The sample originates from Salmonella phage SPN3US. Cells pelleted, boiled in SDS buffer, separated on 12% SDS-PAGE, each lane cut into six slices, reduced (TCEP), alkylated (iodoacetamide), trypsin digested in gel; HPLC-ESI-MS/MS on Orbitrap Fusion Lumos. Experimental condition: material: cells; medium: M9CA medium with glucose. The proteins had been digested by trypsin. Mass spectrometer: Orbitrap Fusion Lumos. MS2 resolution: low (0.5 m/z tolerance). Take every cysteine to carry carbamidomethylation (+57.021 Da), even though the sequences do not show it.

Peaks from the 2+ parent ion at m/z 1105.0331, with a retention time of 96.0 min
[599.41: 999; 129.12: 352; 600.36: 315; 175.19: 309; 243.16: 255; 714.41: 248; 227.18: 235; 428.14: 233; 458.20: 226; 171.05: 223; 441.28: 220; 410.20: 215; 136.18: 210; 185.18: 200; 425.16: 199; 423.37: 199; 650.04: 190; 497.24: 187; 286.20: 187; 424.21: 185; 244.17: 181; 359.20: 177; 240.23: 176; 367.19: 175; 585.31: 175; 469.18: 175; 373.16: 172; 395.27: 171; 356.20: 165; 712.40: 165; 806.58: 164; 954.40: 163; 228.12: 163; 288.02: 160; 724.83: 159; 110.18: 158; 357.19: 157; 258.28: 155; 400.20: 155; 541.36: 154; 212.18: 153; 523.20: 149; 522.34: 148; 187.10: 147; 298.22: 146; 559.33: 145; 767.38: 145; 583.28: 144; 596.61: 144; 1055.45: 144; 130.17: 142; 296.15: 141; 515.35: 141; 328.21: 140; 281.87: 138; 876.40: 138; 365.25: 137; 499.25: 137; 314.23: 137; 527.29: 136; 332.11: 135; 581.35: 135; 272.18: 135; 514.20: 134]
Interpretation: IGQGIEFDYCCVHASLALR, 98%
Modified residues: only the fixed ones | Formula: C96H149N27O29S2 | Precursor mass error: +2.7 ppm | Share of listed intensity explained: 22% | Bonds covered: 9 of 18 | Neutral mass: 2208.052 Da | Residues whose order the peaks leave open: I1-G2, Q3-G4, F7-V12, H13-A14, S15-L16
Fragment ions: 175.19 -> y1 +R | 288.02 -> y2 +L | 359.20 -> y3 +A | 559.33 -> y5 +SL | 767.38 -> y7 +HA | 806.58 -> y13++ | 171.05 -> b2 +IG | 356.20 -> b4 +QG | 469.18 -> b5 +I | 541.36 -> y5-H2O | 581.35 -> b6-NH3 | 328.21 -> a4 | 441.28 -> a5 | 110.18 -> imm(H) | 136.18 -> imm(Y)